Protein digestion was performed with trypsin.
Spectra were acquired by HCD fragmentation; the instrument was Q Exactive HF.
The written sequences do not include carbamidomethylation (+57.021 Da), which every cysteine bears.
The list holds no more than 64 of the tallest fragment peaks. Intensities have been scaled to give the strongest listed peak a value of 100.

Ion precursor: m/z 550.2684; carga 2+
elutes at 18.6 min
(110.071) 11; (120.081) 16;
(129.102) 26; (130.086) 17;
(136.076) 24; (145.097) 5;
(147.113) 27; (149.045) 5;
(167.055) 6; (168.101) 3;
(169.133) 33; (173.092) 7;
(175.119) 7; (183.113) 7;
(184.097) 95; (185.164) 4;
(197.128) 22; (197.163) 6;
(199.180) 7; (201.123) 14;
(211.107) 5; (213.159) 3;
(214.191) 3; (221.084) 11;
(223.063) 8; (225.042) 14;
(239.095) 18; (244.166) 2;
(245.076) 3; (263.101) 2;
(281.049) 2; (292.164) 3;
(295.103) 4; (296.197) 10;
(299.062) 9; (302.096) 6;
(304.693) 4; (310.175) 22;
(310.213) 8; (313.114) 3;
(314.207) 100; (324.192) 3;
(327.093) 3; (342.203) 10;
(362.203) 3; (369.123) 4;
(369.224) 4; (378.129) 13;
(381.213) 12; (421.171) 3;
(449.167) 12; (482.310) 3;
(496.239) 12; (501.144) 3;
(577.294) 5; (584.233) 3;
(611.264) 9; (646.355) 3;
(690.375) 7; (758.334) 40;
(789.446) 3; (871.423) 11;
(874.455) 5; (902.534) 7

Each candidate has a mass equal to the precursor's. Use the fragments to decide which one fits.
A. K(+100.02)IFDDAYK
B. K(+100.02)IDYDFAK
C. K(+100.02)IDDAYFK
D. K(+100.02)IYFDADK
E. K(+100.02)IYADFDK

A
Matched b and y ions by option: 8 for A, 4 for B, 4 for C, 4 for D and 4 for E.

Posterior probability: 99%
Peak identities:
- F immonium, 120.08
- y(1)-18, 129.10
- y(1)-17, 130.09
- Y immonium, 136.08
- y(1), 147.11
- a(1), 201.12
- int. FD, 263.10
- y(2)-18, 292.16
- int. DDA, 302.10
- y(2), 310.18
- a(2), 314.21
- b(2)-18, 324.19
- b(2), 342.20
- int. FDD, 378.13
- y(3), 381.21
- int. FDDA, 449.17
- y(4), 496.24
- y(5), 611.26
- y(6), 758.33
- y(7), 871.42